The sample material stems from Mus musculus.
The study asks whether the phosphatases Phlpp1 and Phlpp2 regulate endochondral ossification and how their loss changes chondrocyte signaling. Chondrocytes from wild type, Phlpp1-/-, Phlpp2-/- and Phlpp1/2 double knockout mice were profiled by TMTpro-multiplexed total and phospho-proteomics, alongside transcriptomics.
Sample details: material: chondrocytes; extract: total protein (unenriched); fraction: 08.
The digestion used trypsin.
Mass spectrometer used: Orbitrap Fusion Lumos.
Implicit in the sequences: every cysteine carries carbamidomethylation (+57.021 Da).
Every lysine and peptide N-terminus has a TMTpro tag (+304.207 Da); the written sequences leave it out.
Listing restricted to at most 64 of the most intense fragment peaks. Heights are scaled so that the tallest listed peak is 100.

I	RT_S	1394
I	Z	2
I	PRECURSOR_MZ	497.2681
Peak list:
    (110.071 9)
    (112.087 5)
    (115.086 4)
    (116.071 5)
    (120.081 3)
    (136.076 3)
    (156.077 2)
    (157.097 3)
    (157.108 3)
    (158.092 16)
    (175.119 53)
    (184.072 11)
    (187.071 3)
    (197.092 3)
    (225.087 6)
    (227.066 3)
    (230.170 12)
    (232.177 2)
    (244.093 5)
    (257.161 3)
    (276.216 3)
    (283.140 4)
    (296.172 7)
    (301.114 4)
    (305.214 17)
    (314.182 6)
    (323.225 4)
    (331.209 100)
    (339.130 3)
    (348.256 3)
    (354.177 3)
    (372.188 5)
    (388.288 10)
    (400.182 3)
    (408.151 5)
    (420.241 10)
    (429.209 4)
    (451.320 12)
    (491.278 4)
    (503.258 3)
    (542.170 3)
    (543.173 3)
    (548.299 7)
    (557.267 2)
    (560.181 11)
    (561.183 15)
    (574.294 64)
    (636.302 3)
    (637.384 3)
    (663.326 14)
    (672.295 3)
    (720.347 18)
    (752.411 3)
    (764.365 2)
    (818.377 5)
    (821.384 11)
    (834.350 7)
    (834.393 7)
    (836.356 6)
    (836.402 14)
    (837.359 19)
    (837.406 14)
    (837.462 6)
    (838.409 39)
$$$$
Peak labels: 175.119 -> y(1) +R | 331.209 -> y(3) +GV | 503.258 -> y(5) +GD | 574.294 -> y(6) +A | 420.241 -> b(1) +D | 491.278 -> b(2) +A | 548.299 -> b(3) +G | 663.326 -> b(4) +D | 720.347 -> b(5) +G | 157.108 -> y(1)-H2O | 158.092 -> y(1)-NH3 | 257.161 -> y(2)-NH3 | 314.182 -> y(3)-NH3 | 429.209 -> y(4)-NH3 | 557.267 -> y(6)-NH3 | 157.097 -> internal GV | 244.093 -> internal AGD | 301.114 -> internal AGDG | 112.087 -> immonium R-NH3 | 305.214 -> intact tag
Leading candidate: DAGDGVR
Confidence: confident
Other possibilities: none in contention
Elemental formula: C34[13C]7H69N11[15N]2O15
Calculated mass: 992.5212 Da
Share of listed intensity explained: 53%
Bond coverage: 6 of 6
Precursor neutral mass: 992.522 Da